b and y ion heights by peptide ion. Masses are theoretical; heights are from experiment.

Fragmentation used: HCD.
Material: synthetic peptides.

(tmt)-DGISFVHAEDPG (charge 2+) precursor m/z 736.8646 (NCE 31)
173.092  120 [y2]
288.119  40 [y3]
345.197  20 [b1]
493.269  420 [b7 2+]
515.303  30 [b3]
528.787  270 [b8 2+]
593.309  270 [b9 2+]
602.335  40 [b4]
625.258  50 [y6]
650.822  999 [b10 2+]
699.349  30 [b11 2+]
749.403  170 [b5]
848.472  400 [b6]
985.530  50 [b7]
1056.568  20 [b8]
1185.610  10 [b9]
1300.637  30 [b10]

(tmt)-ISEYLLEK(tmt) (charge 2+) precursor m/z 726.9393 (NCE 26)
343.254  759 [b1]
376.276  669 [y1]
430.286  200 [b2]
505.318  380 [y2]
559.329  509 [b3]
618.402  450 [y3]
722.392  410 [b4]
731.486  340 [y4]
835.476  480 [b5]
894.550  460 [y5]
948.560  340 [b6]
1023.592  170 [y6]
1077.603  480 [b7]
1110.624  999 [y7]

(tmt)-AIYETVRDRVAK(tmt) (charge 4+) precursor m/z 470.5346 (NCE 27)
351.745  304 [y4 2+]
376.276  130 [y1]
391.914  999 [y8 3+]
414.291  217 [b2]
445.252  217 [b9 3+]
447.313  130 [y2]
546.381  43 [y3]
577.355  174 [b3]
589.324  130 [b8 2+]
706.397  217 [b4]

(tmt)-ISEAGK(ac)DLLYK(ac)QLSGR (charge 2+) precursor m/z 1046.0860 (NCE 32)
175.119  140 [y1]
232.140  110 [y2]
319.172  150 [y3]
343.254  959 [b1]
430.286  280 [b2]
432.257  110 [y4]
543.306  170 [b8 2+]
559.329  789 [b3]
560.315  350 [y5]
630.366  320 [b4]
687.387  180 [b5]
730.421  280 [y6]
857.493  260 [b6]
893.484  320 [y7]
972.520  999 [b7]
1006.568  190 [y8]
1085.604  500 [b8]
1119.652  939 [y9]
1198.688  340 [b9]
1234.679  150 [y10]
1361.751  250 [b10]
1461.806  320 [y12]
1532.843  370 [y13]
1748.918  320 [y15]

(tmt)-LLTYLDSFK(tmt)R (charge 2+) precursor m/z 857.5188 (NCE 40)
175.119  280 [y1]
343.254  999 [b1]
456.338  440 [b2]
532.377  60 [y2]
557.386  270 [b3]
679.445  40 [y3]
686.395  20 [y9 2+]
720.449  150 [b4]
766.477  819 [y4]
770.463  50 [b9 2+]
833.533  70 [b5]
881.504  80 [y5]
948.560  270 [b6]
994.588  100 [y6]
1035.592  60 [b7]
1157.652  140 [y7]
1258.699  170 [y8]
1371.783  210 [y9]

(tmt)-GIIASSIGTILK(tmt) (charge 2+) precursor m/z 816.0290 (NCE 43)
287.192  749 [b1]
376.276  609 [y1]
400.276  999 [b2]
489.360  430 [y2]
513.360  659 [b3]
584.397  440 [b4]
602.444  150 [y3]
671.429  300 [b5]
703.492  100 [y4]
758.461  350 [b6]
760.513  280 [y5]
871.545  100 [b7]
873.597  80 [y6]
928.567  170 [b8]
960.629  70 [y7]
1029.614  210 [b9]
1047.661  70 [y8]
1118.698  100 [y9]
1142.698  40 [b10]
1231.782  30 [y10]
1255.782  30 [b11]
1344.866  20 [y11]

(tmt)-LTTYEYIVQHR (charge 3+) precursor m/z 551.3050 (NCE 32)
175.119  180 [y1]
220.622  20 [y3 2+]
270.156  120 [y4 2+]
312.178  180 [y2]
326.698  110 [y5 2+]
343.254  50 [b1]
408.230  130 [y6 2+]
440.236  420 [y3]
444.302  90 [b2]
472.751  20 [y7 2+]
539.305  999 [y4]
545.350  519 [b3]
554.283  10 [y8 2+]
652.389  450 [y5]
708.413  320 [b4]
815.452  310 [y6]
837.456  669 [b5]
944.495  80 [y7]
1000.519  250 [b6]
1113.603  40 [b7]

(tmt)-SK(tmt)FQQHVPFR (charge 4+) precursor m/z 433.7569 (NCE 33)
175.119  190 [y1]
210.124  40 [y3 2+]
317.202  20 [b1]
322.187  40 [y2]
328.187  30 [y5 2+]
337.734  80 [b2 2+]
405.573  110 [b6 3+]
411.268  180 [b3 2+]
419.240  909 [y3]
438.596  20 [b7 3+]
475.297  450 [b4 2+]
518.309  160 [y4]
539.326  999 [b5 2+]
607.856  210 [b6 2+]
655.367  60 [y5]
657.390  10 [b7 2+]
949.587  10 [b4]
1077.646  10 [b5]

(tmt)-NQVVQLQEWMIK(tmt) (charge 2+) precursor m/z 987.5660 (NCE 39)
344.213  410 [b1]
376.276  999 [y1]
472.272  959 [b2]
489.360  400 [y2]
571.340  849 [b3]
620.400  330 [y3]
670.409  629 [b4]
798.467  689 [b5]
806.480  310 [y4]
911.551  350 [b6]
935.522  150 [y5]
1039.610  200 [b7]
1063.581  140 [y6]
1168.652  230 [b8]
1176.665  190 [y7]
1304.723  170 [y8]
1485.772  80 [b10]

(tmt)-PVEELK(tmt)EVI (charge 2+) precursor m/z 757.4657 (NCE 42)
231.170  270 [y2]
327.223  120 [b1]
426.291  460 [b2]
555.334  669 [b3]
577.863  450 [b6 2+]
642.384  889 [b7 2+]
684.377  999 [b4]
691.918  270 [b8 2+]
717.471  509 [y4]
797.461  480 [b5]
830.555  380 [y5]
959.597  190 [y6]
1088.640  300 [y7]
1187.708  150 [y8]

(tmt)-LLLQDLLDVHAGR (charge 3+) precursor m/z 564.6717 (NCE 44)
175.119  140 [y1]
220.622  210 [y4 2+]
232.140  100 [y2]
270.156  40 [y5 2+]
303.178  280 [y3]
327.670  20 [y6 2+]
343.254  529 [b1]
384.212  10 [y7 2+]
440.236  270 [y4]
456.338  999 [b2]
539.305  440 [y5]
569.422  529 [b3]
654.332  370 [y6]
697.481  120 [b4]
767.416  200 [y7]
812.508  829 [b5]
880.500  50 [y8]
925.592  60 [b6]
995.527  40 [y9]
1153.703  30 [b8]

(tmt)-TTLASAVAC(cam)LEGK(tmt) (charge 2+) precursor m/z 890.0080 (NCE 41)
331.218  599 [b1]
376.276  380 [y1]
432.266  949 [b2]
433.297  999 [y2]
545.350  769 [b3]
562.340  410 [y3]
582.318  10 [y9 2+]
616.387  729 [b4]
675.424  380 [y4]
703.419  719 [b5]
774.456  689 [b6]
835.455  310 [y5]
873.524  410 [b7]
906.492  390 [y6]
944.561  250 [b8]
1005.560  160 [y7]
1076.597  170 [y8]
1104.592  110 [b9]
1163.629  140 [y9]
1217.676  30 [b10]
1234.666  100 [y10]
1346.719  40 [b11]
1347.750  50 [y11]
1448.798  40 [y12]